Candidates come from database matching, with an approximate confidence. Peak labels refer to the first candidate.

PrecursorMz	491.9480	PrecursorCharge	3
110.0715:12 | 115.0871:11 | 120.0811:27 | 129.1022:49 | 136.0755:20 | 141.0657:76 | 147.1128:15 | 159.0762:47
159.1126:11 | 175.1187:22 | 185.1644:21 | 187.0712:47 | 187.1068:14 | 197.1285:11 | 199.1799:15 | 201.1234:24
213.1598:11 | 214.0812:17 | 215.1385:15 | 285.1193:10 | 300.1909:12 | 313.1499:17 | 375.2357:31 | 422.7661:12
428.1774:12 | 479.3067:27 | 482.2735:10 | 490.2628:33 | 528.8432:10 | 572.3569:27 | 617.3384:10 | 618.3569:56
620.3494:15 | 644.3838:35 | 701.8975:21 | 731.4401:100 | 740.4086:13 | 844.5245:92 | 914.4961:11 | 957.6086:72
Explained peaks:
| m/z | ion |
|---|---|
| 175.1187 | y1+ |
| 375.2357 | y3+ |
| 490.2628 | y4+ |
| 618.3569 | y5+ |
| 731.4401 | y6+ |
| 844.5245 | y7+ |
| 422.7661 | y7++ |
| 957.6086 | y8+ |
| 479.3067 | y8++ |
| 528.8432 | y9++ |
| 572.3569 | y10++ |
| 644.3838 | y12++ |
| 701.8975 | y13++ |
| 187.0712 | b2+ |
| 159.0762 | a2+ |
| 159.1126 | internal SV-CO |
| 185.1644 | internal VL-CO |
| 187.1068 | internal SV |
| 201.1234 | internal VT |
| 213.1598 | internal VL |
| 300.1909 | internal SVL |
Best hit: ADGSSVLIIKDVTR
Confidence: very high
Elemental formula: C63H112N18O22; Theoretical neutral mass: 1472.8199 Da; Intensity explained: 66%; Backbone bonds with an ion: 11 of 13; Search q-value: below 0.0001; Precursor neutral mass: 1472.822 Da; Order not fixed by the main ion series: G3-S4, V12-T13

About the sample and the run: The sample originates from Mus musculus. For digestion, trypsin was used. MS/MS on Q Exactive HF, fragmentation by HCD.